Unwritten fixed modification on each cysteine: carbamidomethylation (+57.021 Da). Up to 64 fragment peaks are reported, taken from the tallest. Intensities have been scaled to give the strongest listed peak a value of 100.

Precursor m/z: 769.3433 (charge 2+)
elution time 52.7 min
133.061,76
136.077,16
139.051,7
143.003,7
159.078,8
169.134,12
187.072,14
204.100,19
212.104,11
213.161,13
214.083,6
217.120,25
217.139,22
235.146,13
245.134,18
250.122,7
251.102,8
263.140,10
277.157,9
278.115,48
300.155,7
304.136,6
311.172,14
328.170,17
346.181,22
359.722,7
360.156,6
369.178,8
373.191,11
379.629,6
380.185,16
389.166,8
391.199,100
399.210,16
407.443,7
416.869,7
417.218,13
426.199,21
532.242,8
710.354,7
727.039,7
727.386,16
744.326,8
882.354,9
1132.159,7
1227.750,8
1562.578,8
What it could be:
  LMTAPNVDSSSGSSAN (0.90)
Molecular formula: C60H100N18O27S
Bonds covered: 6 of 15
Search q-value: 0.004
Neutral mass: 1536.672 Da
Specificity: one end was not made by the enzyme
Residues whose order the peaks leave open: L1-M2, P5-V7, D8-S14
Fragment annotation: [(133.06, "y1 +N"), (204.10, "y2 +A"), (245.13, "b2 +LM"), (346.18, "b3 +T"), (417.22, "b4 +A"), (727.39, "b7 +PNV"), (187.07, "y2-NH3"), (360.16, "y4-H2O"), (328.17, "b3-H2O"), (399.21, "b4-H2O"), (710.35, "b7-NH3"), (217.14, "a2"), (304.14, "int(MTA)"), (311.17, "int(PNV)"), (389.17, "int(VDSS)"), (426.20, "int(PNVD)")]

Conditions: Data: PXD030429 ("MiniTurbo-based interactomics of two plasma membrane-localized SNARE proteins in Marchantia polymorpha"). The sample comes from Marchantia polymorpha. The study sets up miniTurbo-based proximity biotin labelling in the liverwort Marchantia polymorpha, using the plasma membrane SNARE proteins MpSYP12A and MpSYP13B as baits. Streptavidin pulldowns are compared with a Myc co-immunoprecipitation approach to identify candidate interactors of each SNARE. Digest: trypsin. Instrument: Q Exactive; fragmentation: HCD.